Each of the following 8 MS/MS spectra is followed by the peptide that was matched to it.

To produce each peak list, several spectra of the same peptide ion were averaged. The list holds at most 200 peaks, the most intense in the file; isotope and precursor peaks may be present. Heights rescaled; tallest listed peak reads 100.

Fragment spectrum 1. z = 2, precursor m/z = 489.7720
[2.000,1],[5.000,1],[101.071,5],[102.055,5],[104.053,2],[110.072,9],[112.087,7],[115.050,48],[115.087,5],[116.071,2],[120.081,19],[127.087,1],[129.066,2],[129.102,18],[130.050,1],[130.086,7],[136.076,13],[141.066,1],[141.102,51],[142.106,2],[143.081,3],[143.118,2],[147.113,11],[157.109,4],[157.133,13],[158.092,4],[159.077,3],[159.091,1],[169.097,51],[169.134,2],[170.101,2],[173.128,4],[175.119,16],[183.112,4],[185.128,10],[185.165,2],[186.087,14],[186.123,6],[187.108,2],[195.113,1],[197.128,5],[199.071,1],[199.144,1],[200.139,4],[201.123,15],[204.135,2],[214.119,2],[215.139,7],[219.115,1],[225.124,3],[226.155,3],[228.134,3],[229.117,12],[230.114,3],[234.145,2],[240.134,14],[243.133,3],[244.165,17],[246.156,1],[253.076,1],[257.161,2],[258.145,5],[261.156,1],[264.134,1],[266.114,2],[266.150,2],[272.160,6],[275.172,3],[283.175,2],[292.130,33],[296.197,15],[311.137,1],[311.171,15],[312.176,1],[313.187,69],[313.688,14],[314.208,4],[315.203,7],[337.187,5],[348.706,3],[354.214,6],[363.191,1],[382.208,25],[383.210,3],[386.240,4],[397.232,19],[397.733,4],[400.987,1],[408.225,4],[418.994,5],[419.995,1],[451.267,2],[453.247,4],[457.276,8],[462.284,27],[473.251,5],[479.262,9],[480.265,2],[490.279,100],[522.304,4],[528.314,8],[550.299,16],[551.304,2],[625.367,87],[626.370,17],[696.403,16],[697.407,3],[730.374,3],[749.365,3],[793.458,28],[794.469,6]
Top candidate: [Carbamyl]-AAPAPAAAAPK (99%)
Mods: carbamylation on the N-terminus
Molecular formula: C43H71N13O13
Explained intensity: 47%
Residues the ladder does not order: none
Annotation: b1 (115.050); y1-H2O (129.102); y1-NH3 (130.086); y1 (147.113); a2 (158.092); b2 (186.087); AAA internal (214.119); y2-H2O (226.155); APA internal (240.134); y2 (244.165); PAP internal (266.150); APAA internal (311.171); APAA internal iso1 (312.176); y7++ (313.187); y7++ iso1 (313.688); y3 (315.203); APAP internal (337.187); y8++ (348.706); PAAAA internal (382.208); PAAAA internal iso1 (383.210); y4 (386.240); y9++ (397.232); y9++ iso1 (397.733); PAPAA internal (408.225); y5 (457.276); PAPAAA internal (479.262); PAPAAA internal iso1 (480.265); y6 (528.314); y7 (625.367); y7 iso1 (626.370); y8 (696.403); y8 iso1 (697.407); y9 (793.458); y9 iso1 (794.469)

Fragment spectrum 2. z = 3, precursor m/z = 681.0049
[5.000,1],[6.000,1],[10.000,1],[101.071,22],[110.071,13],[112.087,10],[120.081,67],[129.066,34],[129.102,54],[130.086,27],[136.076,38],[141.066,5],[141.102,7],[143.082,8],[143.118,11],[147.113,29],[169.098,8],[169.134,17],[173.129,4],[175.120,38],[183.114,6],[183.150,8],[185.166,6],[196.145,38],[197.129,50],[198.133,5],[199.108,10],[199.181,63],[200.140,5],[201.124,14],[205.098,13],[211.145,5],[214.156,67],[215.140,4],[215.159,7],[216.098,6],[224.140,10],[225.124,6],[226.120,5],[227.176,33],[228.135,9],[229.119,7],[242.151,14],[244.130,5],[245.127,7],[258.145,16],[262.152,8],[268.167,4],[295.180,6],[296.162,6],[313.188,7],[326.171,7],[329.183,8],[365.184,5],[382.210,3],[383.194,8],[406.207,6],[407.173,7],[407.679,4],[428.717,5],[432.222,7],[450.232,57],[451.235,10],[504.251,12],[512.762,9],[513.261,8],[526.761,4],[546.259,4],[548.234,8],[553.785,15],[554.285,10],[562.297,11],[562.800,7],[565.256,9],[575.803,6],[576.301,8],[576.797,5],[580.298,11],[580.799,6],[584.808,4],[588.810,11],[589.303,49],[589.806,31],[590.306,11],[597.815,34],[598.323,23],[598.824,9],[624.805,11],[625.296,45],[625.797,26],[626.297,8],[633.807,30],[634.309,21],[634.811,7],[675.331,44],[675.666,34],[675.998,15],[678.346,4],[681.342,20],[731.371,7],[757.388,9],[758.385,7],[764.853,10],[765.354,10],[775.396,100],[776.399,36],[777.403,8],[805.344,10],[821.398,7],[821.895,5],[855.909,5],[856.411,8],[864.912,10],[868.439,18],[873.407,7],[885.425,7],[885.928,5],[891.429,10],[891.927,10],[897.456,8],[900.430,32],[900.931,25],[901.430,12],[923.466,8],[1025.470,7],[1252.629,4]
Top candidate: QIASLGIYPAVDPLDSTSR + a potassium ion in place of a proton (+37.956 Da) (site open) (99%)
Annotation: a1 (101.071); imm(R-NH3) (112.087); imm(Y) (136.076); y1 (175.120); a2 (214.156); a2 iso1 (215.159); b2-H2O (224.140); b2-NH3 (225.124); b2 (242.151); y2-NH3 (245.127); SLG internal (258.145); y2 (262.152); PAV internal (268.167); b3-H2O (295.180); b3-NH3 (296.162); b3 (313.188); PLD internal (326.171); ASLG internal (329.183); b4-H2O (382.210); b4-NH3 (383.194); y4-H2O (432.222); y4 (450.232); y4 iso1 (451.235); y5-NH3 (548.234); y5 (565.256); p-NH3+++ (675.331); p-NH3+++ iso1 (675.666); p-NH3+++ iso2 (675.998); y6 (678.346); y7-H2O (757.388); y7-H2O iso1 (758.385); y14++ (764.853); y14++ iso1 (765.354); y7 (775.396); y7 iso1 (776.399); y7 iso2 (777.403); y15++ (821.398); y15++ iso1 (821.895); y16-H2O++ (855.909); y16-NH3++ (856.411); y16++ (864.912); y17-H2O++ (891.429); y17-H2O++ iso1 (891.927); y17++ (900.430); y17++ iso1 (900.931); y17++ iso2 (901.430)

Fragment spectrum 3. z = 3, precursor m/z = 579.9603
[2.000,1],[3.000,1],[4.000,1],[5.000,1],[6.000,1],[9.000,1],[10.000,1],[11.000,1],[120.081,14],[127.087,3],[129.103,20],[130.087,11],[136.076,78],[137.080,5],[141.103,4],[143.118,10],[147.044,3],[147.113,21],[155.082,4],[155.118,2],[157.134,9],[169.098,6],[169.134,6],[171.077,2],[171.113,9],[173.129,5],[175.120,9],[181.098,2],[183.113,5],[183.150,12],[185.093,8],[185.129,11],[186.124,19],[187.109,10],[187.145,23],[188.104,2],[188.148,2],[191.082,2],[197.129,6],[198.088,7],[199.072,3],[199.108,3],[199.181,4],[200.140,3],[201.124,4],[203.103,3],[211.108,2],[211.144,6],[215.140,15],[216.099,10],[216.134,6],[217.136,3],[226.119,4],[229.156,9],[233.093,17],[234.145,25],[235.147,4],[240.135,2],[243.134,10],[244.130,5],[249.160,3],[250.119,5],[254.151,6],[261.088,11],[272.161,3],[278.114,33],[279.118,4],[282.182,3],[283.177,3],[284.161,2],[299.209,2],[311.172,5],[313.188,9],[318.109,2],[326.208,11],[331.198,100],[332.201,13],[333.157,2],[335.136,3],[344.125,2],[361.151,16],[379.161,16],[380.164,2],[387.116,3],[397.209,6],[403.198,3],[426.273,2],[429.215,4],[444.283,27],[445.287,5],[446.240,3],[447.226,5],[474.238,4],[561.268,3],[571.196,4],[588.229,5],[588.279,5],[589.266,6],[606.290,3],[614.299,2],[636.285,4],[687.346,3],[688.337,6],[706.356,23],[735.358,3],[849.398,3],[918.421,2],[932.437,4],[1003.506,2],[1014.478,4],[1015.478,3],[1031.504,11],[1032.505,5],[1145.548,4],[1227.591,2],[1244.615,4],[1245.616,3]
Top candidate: YNTLGGVCLNVGCIPSK (90%)
Mods: none
Molecular formula: C75H124N20O23S2
Explained intensity: 62%
Residues the ladder does not order: Y1-N2, L4-G6, V7-C13
Annotation: y1-H2O (129.103); y1-NH3 (130.087); imm(Y) (136.076); imm(Y) iso1 (137.080); LG-CO internal (143.118); y1 (147.113); LG internal (171.113); IP-CO internal (183.150); PS internal (185.093); TL-CO internal (187.145); NT-CO internal (188.104); TL-CO internal iso1 (188.148); TL-H2O internal (197.129); NT-H2O internal (198.088); IP internal (211.144); TL internal (215.140); NT internal (216.099); y2-H2O (216.134); y2 (234.145); y2 iso1 (235.147); a2 (250.119); TLG-H2O internal (254.151); b2-NH3 (261.088); TLG internal (272.161); b2 (278.114); b2 iso1 (279.118); y3-H2O (313.188); y3 (331.198); y3 iso1 (332.201); b3-H2O (361.151); b3 (379.161); b3 iso1 (380.164); y4-H2O (426.273); y4 (444.283); y4 iso1 (445.287); b4-H2O (474.238); b6-H2O (588.279); b6-NH3 (589.266); b6 (606.290); b7-H2O (687.346); b7-NH3 (688.337)

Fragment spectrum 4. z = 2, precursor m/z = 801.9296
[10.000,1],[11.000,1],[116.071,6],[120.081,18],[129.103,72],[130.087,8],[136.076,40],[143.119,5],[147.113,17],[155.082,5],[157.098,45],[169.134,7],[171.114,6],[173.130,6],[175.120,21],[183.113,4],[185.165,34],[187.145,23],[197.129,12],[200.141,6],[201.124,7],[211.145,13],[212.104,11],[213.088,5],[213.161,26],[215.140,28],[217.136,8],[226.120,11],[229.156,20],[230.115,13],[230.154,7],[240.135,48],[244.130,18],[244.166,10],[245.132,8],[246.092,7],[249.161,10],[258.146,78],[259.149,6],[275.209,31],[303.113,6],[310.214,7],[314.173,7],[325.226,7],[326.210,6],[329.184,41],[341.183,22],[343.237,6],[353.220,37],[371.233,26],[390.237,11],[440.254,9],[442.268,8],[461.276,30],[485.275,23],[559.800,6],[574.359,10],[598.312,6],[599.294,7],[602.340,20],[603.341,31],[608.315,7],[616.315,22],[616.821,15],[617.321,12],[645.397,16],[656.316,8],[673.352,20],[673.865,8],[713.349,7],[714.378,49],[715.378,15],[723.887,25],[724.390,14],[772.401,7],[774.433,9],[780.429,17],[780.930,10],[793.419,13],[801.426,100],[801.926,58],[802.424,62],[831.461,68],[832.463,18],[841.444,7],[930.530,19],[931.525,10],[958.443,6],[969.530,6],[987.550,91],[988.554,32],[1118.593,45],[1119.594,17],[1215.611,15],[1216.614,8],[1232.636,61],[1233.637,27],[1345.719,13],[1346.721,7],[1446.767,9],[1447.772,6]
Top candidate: [Carbamyl]-ITLNMGVGEAIADKK (99%)
Mods: carbamylation on the N-terminus
Molecular formula: C68H119N19O23S
Explained intensity: 66%
Residues the ladder does not order: none
Annotation: a1 (129.103); y1-NH3 (130.087); y1 (147.113); b1 (157.098); TL-CO internal (187.145); TL-H2O internal (197.129); TL internal (215.140); a2 (230.154); b2-H2O (240.135); DK internal (244.130); NM internal (246.092); b2 (258.146); b2 iso1 (259.149); y2 (275.209); NMG internal (303.113); EAI internal (314.173); TLN internal (329.184); a3 (343.237); b3-H2O (353.220); b3 (371.233); y3 (390.237); y4 (461.276); b4 (485.275); y11++ (559.800); y5 (574.359); b5-NH3 (599.294); b5 (616.315); b5 iso1 (617.321); y6 (645.397); b6-NH3 (656.316); y14++ (723.887); y14++ iso1 (724.390); b7 (772.401); y7 (774.433); p-NH3++ (793.419); p++ (801.926); p++ iso1 (802.424); y8 (831.461); y8 iso1 (832.463); y9 (930.530); y9 iso1 (931.525); y10 (987.550); y10 iso1 (988.554); y11 (1118.593); y11 iso1 (1119.594); y12-NH3 (1215.611); y12-NH3 iso1 (1216.614); y12 (1232.636); y12 iso1 (1233.637); y13 (1345.719); y13 iso1 (1346.721); y14 (1446.767); y14 iso1 (1447.772)

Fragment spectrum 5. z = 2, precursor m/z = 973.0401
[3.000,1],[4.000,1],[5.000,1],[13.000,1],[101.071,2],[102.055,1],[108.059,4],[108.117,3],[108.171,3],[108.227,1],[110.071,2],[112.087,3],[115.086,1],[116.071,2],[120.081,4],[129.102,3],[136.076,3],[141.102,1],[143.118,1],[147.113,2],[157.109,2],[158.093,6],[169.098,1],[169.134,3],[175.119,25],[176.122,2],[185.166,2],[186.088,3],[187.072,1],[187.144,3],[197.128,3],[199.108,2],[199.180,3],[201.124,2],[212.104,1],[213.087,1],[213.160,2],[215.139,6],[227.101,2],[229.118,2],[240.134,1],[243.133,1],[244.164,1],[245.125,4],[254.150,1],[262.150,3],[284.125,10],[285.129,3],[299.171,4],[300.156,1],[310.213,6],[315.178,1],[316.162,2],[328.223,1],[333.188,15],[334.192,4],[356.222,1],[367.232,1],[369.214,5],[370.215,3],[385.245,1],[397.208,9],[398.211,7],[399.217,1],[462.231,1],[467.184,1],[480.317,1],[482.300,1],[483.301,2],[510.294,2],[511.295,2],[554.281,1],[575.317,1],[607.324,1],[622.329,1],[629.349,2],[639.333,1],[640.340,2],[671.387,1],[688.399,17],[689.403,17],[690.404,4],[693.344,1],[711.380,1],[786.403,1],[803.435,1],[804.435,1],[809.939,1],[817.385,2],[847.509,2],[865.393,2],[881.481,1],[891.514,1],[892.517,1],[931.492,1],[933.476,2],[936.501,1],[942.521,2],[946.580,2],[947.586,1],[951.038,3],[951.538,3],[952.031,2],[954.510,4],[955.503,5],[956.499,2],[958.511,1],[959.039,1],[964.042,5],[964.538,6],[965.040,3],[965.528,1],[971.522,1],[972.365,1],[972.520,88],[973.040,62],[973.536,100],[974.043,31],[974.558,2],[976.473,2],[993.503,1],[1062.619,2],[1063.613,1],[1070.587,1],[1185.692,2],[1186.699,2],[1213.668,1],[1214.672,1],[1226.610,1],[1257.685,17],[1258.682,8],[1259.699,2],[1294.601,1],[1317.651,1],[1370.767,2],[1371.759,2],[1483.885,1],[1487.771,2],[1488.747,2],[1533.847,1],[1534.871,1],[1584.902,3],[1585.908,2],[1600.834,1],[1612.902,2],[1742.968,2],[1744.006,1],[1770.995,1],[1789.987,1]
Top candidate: LTILGINQVPADLIEASR + a sodium ion in place of a proton (+21.982 Da) (site open) (90%)
Annotation: imm(Q) (101.071); imm(E) (102.055); imm(R-NH3) (112.087); PA-CO internal (141.102); y1-H2O (157.109); y1-NH3 (158.093); PA internal (169.098); y1 (175.119); y1 iso1 (176.122); a2 (187.144); b2-H2O (197.128); b2 (215.139); IE internal (243.133); y2-NH3 (245.125); y2 (262.150); b3-H2O (310.213); y3-H2O (315.178); y3-NH3 (316.162); b3 (328.223); y3 (333.188); y3 iso1 (334.192); LIE internal (356.222); TILG internal (385.245); y4 (462.231); b5-H2O (480.317); y5 (575.317); y6 (688.399); p-H2O++ (964.042); p-H2O++ iso1 (964.538); p-H2O++ iso2 (965.040); p-H2O++ iso3 (965.528); p++ (973.040); p++ iso1 (973.536); p++ iso2 (974.043); p++ iso3 (974.558); y9-NH3 (976.473); y9 (993.503); b12 (1257.685); b12 iso1 (1258.682); b12 iso2 (1259.699); y12-NH3 (1317.651); b13 (1370.767); b13 iso1 (1371.759); a15 (1584.902); a15 iso1 (1585.908); y15-NH3 (1600.834); b15 (1612.902)

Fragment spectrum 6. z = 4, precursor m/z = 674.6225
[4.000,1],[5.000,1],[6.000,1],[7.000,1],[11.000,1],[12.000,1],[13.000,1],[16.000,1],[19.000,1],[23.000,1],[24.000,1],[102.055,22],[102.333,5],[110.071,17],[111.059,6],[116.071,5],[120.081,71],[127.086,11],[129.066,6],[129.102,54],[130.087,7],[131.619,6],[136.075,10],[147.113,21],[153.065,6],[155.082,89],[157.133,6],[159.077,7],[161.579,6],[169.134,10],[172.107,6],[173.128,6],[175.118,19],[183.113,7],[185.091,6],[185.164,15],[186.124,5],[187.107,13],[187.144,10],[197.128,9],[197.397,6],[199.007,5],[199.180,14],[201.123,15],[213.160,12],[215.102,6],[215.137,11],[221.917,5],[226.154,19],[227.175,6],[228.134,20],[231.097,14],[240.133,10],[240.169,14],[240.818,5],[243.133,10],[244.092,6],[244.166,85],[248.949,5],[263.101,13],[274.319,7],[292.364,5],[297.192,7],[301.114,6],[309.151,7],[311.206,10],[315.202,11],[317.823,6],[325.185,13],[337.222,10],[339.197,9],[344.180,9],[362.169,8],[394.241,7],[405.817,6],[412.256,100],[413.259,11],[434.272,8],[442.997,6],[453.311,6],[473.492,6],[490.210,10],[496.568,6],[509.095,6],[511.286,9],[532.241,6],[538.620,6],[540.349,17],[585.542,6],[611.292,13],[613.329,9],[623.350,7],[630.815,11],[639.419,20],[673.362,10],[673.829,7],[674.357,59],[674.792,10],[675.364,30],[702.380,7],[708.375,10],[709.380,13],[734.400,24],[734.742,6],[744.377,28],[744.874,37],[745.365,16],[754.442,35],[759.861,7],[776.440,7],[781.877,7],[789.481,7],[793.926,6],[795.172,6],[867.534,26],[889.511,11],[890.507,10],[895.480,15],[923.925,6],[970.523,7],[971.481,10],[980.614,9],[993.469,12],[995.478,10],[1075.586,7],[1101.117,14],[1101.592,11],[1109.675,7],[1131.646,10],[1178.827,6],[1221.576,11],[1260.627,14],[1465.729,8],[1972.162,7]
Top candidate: AGVPGIPPNSTLVFDVELLDVKPAPK with a sodium ion in place of a proton (+21.982 Da) (unlocalised) (99%)
Annotation: imm(E) (102.055); imm(F) (120.081); b2 (129.066); y1-H2O (129.102); y1-NH3 (130.087); y1 (147.113); y2-H2O (226.154); b3 (228.134); y2 (244.166); y3-H2O (297.192); PPN internal (309.151); y3 (315.202); b4 (325.185); y4-H2O (394.241); y4 (412.256); y4 iso1 (413.259); y8++ (434.272); y5 (540.349); y6 (639.419); y20+++ (734.400); y20+++ iso1 (734.742); y7 (754.442); y8 (867.534); y9 (980.614)

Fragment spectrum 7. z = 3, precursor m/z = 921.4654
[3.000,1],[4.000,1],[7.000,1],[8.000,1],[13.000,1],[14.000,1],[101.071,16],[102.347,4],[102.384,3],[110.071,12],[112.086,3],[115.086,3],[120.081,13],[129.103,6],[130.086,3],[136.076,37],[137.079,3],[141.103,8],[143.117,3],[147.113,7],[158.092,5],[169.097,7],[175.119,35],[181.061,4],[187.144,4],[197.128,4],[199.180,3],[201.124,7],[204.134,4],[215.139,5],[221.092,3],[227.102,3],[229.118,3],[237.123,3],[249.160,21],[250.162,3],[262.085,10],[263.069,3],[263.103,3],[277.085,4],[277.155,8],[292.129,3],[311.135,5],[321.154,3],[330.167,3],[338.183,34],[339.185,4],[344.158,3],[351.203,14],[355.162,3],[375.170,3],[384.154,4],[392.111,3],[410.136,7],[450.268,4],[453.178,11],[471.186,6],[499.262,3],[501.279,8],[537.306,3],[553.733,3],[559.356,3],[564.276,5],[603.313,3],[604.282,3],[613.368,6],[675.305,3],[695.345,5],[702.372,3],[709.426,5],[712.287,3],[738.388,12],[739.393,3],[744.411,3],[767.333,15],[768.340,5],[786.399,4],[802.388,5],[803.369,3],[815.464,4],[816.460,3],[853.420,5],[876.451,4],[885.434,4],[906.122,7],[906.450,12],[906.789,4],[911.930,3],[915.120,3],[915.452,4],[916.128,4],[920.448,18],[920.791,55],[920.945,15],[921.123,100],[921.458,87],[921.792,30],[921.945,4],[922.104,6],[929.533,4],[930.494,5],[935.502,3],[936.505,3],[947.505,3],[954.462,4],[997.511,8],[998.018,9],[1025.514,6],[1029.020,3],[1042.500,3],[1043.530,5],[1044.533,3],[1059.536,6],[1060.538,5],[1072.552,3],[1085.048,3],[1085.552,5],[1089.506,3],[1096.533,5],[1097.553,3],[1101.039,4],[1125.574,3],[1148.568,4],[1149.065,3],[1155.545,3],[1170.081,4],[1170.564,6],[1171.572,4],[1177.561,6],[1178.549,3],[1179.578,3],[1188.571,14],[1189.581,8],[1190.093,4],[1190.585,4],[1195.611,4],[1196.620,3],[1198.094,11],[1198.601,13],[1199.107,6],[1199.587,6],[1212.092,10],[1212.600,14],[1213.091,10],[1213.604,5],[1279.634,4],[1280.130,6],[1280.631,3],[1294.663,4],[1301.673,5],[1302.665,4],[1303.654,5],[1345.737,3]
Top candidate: LYQPQDATTNPSLILN[Methylthio]AAQIPEYR (90%)
Mods: methylthio (MMTS) blocking on N16
Molecular formula: C122H192N32O39S
Explained intensity: 28%
Residues the ladder does not order: L1-Y2, P4-N16, A18-I20, P21-E22
Annotation: imm(Q) (101.071); imm(R-NH3) (112.086); imm(Y) (136.076); imm(Y) iso1 (137.079); y1-NH3 (158.092); y1 (175.119); a2 (249.160); a2 iso1 (250.162); b2 (277.155); y2-NH3 (321.154); y2 (338.183); y2 iso1 (339.185); y4 (564.276); y7 (876.451); p+++ (921.458); p+++ iso1 (921.792); y8 (947.505); y9-H2O (1089.506); y21-H2O++ (1170.564); y21++ (1179.578)

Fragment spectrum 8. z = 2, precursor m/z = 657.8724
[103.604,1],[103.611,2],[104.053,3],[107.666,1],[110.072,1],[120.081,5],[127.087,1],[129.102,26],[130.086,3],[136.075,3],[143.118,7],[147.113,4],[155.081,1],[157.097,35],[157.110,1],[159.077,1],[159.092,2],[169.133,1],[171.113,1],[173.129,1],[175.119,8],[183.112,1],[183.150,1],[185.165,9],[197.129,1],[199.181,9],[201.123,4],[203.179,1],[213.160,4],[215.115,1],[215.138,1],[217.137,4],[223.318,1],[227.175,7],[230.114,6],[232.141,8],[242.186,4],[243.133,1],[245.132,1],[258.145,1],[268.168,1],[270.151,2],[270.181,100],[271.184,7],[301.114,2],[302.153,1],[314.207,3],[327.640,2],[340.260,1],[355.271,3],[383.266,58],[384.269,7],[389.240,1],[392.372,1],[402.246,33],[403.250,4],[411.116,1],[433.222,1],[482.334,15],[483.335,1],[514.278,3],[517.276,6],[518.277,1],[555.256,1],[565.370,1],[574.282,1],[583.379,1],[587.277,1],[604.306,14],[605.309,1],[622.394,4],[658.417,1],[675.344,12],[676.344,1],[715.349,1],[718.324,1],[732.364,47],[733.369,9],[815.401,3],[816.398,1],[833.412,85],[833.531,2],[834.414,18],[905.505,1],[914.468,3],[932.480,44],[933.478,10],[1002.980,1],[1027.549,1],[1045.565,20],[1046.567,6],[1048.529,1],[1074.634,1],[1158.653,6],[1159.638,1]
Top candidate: [Carbamyl]-IILVTGASDGIGR (99%)
Mods: carbamylation on the N-terminus
Molecular formula: C56H99N17O19
Explained intensity: 92%
Residues the ladder does not order: G10-I11
Annotation: a1 (129.102); GI-CO internal (143.118); b1 (157.097); y1-H2O (157.110); TG internal (159.077); GI internal (171.113); VT-CO internal (173.129); y1 (175.119); VT-H2O internal (183.112); LV-CO internal (185.165); IL-CO internal (199.181); VT internal (201.123); LV internal (213.160); y2-NH3 (215.115); IL internal (227.175); TGA internal (230.114); y2 (232.141); a2 (242.186); VTG internal (258.145); b2 (270.181); b2 iso1 (271.184); LVT internal (314.207); a3 (355.271); b3 (383.266); b3 iso1 (384.269); y4 (402.246); y4 iso1 (403.250); b4 (482.334); b4 iso1 (483.335); y11-H2O++ (514.278); y5 (517.276); y5 iso1 (518.277); b5-H2O (565.370); b5 (583.379); y6-NH3 (587.277); y6 (604.306); y6 iso1 (605.309); b6-H2O (622.394); y7 (675.344); y7 iso1 (676.344); y8 (732.364); y8 iso1 (733.369); y9-H2O (815.401); y9-H2O iso1 (816.398); y9 (833.412); y9 iso1 (834.414); y10-H2O (914.468); y10 (932.480); y10 iso1 (933.478); y11-H2O (1027.549); y11 (1045.565); y11 iso1 (1046.567); y12 (1158.653); y12 iso1 (1159.638)

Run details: The sample material stems from Escherichia coli. Fragmentation | HCD.